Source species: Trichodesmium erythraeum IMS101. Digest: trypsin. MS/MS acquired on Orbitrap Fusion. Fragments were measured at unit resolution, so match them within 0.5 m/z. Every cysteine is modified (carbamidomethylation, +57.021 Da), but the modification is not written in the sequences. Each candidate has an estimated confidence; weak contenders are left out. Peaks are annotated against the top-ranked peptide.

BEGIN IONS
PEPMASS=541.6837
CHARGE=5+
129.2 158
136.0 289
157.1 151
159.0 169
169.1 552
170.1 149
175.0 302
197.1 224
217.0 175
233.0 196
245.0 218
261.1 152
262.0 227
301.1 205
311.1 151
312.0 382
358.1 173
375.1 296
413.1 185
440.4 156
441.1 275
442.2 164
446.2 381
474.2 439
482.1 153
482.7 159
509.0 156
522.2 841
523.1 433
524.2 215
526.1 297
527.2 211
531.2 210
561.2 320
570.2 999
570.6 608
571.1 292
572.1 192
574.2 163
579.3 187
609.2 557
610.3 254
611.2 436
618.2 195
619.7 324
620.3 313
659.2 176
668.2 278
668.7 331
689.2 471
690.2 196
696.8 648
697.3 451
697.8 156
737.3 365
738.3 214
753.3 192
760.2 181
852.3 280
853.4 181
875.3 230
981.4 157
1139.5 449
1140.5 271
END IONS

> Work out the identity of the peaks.
157.1 = y1-H2O, 175.0 = y1, 233.0 = a2, 261.1 = b2, 312.0 = y2, 358.1 = b3-NH3, 375.1 = b3, 446.2 = y12^3 or a4, 474.2 = b4, 522.2 = y4, 570.2 = y10^2, 609.2 = y5, 610.3 = y5 iso1, 619.7 = y11^2, 659.2 = y12-H2O^2, 668.7 = y12^2, 696.8 = y13^2, 737.3 = y6, 738.3 = y6 iso1, 753.3 = y14^2, 852.3 = y7, 853.4 = y7 iso1, 875.3 = y16^2, 981.4 = y8, 1139.5 = y10

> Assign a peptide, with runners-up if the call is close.
IFNVVGEPVDELGPVGTEDKSPIHR, very strong

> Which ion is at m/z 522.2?
m/z 522.2 is y4: the last 4 residues (PIHR), charge 1+.